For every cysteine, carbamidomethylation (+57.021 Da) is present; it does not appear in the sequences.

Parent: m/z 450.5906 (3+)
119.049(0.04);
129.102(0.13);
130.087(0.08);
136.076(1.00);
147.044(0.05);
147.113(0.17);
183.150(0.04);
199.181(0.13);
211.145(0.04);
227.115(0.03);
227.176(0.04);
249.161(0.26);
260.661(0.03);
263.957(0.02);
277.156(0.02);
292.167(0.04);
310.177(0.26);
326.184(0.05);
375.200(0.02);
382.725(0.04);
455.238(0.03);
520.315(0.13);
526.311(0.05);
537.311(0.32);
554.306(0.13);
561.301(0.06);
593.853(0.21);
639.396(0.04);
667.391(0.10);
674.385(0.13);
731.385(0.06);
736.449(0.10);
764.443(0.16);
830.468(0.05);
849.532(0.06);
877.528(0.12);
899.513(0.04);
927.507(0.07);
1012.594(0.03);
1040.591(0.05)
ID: YLSRPNVPIYK
Confidence: 0.99
Mods: none; Theoretical neutral mass: 1348.7503 Da; From protein: Multidrug resistance protein 1, putative (PBANKA_1237800, A0A509ANP8); Position in protein: 1132-1142; Species: Plasmodium berghei; Order not shown by the fragments: S3-N6
Peaks accounted for: y1-H2O at 129.102 | y1-NH3 at 130.087 | imm. Y at 136.076 | y1 at 147.113 | int. PI-CO at 183.150 | int. PI at 211.145 | a2 at 249.161 | y4++ at 260.661 | b2 at 277.156 | y2-H2O at 292.167 | y2 at 310.177 | int. SRPN at 455.238 | y4 at 520.315 | y9++ at 537.311 | y10++ at 593.853 | b6 at 731.385 | a8 at 899.513 | b8 at 927.507 | a9 at 1012.594 | b9 at 1040.591

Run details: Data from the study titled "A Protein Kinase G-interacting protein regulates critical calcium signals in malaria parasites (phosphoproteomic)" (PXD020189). The sample material stems from Plasmodium berghei ANKA. Protein cleavage by trypsin. The spectra were recorded on Orbitrap Fusion Lumos.